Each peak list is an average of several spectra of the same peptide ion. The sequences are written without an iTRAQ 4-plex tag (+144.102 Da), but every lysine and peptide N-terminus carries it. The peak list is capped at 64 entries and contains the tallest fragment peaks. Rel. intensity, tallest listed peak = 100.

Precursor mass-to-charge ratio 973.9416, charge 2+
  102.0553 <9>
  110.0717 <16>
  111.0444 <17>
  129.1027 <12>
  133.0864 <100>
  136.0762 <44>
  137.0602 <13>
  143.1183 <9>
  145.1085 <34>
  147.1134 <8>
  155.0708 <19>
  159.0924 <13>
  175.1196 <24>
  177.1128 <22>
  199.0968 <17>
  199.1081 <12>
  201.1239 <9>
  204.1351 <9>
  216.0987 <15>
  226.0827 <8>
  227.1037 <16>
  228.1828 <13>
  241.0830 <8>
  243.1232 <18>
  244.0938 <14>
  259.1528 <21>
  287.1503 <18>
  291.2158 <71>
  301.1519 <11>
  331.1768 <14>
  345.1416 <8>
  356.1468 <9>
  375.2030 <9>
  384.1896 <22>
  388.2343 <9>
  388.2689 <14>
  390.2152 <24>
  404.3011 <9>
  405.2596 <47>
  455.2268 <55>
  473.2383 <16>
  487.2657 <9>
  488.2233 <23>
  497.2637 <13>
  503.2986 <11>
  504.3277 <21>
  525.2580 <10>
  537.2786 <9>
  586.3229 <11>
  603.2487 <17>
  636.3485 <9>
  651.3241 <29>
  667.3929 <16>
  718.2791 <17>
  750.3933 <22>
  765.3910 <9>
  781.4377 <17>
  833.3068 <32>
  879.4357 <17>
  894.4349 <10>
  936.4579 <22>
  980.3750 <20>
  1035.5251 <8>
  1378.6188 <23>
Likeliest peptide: NNDDDDFWNYVNK, probability 99%
Chemical formula: C80[13C]6H119N21[15N]2O29; Calculated mass: 1945.8686 Da; Cleavages seen: 11 of 12; Stretches of unproven order: N2-D3
Peak annotations: 136.08 (immonium Y) | 145.11 (cleaved tag) | 159.09 (immonium W) | 259.15 (b1) | 291.22 (y1) | 388.23 (y2-NH3) | 405.26 (y2) | 488.22 (b3) | 504.33 (y3) | 603.25 (b4) | 667.39 (y4) | 718.28 (b5) | 781.44 (y5) | 833.31 (b6) | 980.38 (b7)

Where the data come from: Taxon: Plasmodium falciparum. The data were collected using HCD fragmentation.